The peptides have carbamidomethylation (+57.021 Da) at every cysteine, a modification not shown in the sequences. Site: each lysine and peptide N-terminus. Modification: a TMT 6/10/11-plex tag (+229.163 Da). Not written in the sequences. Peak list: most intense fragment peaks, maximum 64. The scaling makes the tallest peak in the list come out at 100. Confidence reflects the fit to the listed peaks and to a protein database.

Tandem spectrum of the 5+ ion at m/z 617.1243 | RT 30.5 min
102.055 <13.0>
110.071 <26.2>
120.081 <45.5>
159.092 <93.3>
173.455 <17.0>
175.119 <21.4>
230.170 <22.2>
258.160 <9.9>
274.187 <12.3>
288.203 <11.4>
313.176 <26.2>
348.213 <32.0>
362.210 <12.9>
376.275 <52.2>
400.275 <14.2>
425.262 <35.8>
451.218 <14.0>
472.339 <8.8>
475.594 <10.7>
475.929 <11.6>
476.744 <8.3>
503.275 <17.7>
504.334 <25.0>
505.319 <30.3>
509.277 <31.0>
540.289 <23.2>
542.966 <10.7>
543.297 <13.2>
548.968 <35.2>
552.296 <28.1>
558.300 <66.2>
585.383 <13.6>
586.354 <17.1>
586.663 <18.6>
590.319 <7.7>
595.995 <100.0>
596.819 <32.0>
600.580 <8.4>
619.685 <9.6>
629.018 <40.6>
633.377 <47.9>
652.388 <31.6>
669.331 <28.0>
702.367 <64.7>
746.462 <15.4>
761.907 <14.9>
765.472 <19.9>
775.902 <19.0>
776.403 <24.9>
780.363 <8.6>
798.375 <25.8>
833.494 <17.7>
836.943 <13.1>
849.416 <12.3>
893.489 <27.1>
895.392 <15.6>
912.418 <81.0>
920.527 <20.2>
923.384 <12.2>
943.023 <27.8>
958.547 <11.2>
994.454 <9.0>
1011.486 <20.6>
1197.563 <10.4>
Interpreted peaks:
175.119,y1 +R
288.203,y2 +L
425.262,y3 +H
540.289,y4 +D
669.331,y5 +E
798.375,y6 +E
912.418,y7 +N
1011.486,y8 +V
1197.563,y9 +W
400.275,b2 +GI
586.354,b3 +W
362.210,b4 2+ +H
476.744,b6 2+ +ND
475.594,b8 3+ +N[Deamidated]K
509.277,b9 3+ +T
836.943,b10 2+ +F
558.300,b10 3+
893.489,b11 2+ +L
595.995,b11 3+
943.023,b12 2+ +V
629.018,b12 3+
780.363,y6-H2O
895.392,y7-NH3
994.454,y8-NH3
702.367,int. NDN[Deamidated]K
102.055,immonium E
110.071,immonium H
120.081,immonium F
159.092,immonium W
230.170,tag ion
475.929,b8 3+ 13C
First choice: GIWHNDN[Deamidated]KTFLVWVNEEDHLR (fair, 75%); else GIWHN[Deamidated]DNKTFLVWVNEEDHLR (speculative, 20%)
The site of the modification is ambiguous.
Protein match: Creatine kinase B-type (CKB, P12277)
Protein positions: 216-236
Taxon: Homo sapiens

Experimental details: The origin of the sample is Homo sapiens. Conditions of this sample: material: sperm from semen; clinical group: normal. Cleaved with trypsin. Acquisition: HCD on Orbitrap Fusion.